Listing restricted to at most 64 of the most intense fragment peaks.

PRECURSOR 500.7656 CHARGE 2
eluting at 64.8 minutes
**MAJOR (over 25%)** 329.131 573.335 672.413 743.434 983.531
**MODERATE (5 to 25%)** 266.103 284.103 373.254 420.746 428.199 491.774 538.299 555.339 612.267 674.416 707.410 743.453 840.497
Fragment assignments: 329.13: b3 | 373.25: y3 | 420.75: y8^2 | 428.20: b4 | 573.34: y5 | 672.41: y6 | 743.43: y7 | 840.50: y8
Best hit: C[Carbamidomethyl]PAVAEVVR, confident
Chemical formula: C42H73N13O13S
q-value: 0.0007
Neutral mass: 999.517 Da

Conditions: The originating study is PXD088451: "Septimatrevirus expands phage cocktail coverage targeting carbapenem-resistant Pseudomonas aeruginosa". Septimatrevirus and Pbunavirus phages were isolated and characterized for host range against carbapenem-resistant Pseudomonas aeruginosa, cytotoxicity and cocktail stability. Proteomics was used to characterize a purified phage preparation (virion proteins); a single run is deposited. Enzymatic digestion was performed using trypsin. Which instrument? timsTOF HT.